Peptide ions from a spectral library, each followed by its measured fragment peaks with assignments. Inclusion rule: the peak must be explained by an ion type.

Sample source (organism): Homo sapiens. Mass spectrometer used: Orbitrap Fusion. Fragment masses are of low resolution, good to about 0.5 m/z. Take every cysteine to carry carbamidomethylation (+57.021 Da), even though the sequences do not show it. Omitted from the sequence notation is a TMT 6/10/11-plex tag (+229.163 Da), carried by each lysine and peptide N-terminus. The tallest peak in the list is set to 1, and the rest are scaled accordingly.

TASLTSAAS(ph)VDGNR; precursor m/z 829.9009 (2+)
329.10 [0.05] = y3-NH3
331.13 [0.08] = b1
346.08 [0.75] = y3
374.19 [0.03] = a2
402.23 [0.11] = b2
444.18 [0.03] = y4-NH3
461.15 [0.12] = y4
489.25 [0.16] = b3
536.76 [0.04] = y11-H3PO4++
560.18 [0.10] = y5
574.28 [0.05] = a4
584.31 [0.06] = b4-H2O
602.29 [0.20] = b4
629.19 [0.06] = y6-H3PO4
700.29 [0.15] = y7-H3PO4
703.35 [0.23] = b5
727.37 [0.04] = y6
771.23 [0.06] = y8-H3PO4
820.88 [0.92] = prec-H2O++
843.36 [0.11] = b7-H2O
858.31 [0.16] = y9-H3PO4
861.44 [0.16] = b7
932.54 [0.15] = b8
956.22 [0.04] = y9
959.36 [0.23] = y10-H3PO4
1001.48 [0.13] = b9-H3PO4
1072.50 [0.13] = y11-H3PO4
1100.50 [0.16] = b10-H3PO4
1159.47 [0.15] = y12-H3PO4
1215.57 [1.00] = b11-H3PO4
1216.52 [0.07] = b11-H3PO4 iso1
1230.48 [0.14] = y13-H3PO4
1295.57 [0.03] = b11-H2O
1313.47 [0.22] = b11
1370.56 [0.05] = b12
1386.59 [0.07] = b13-H3PO4
P(correct): 0.99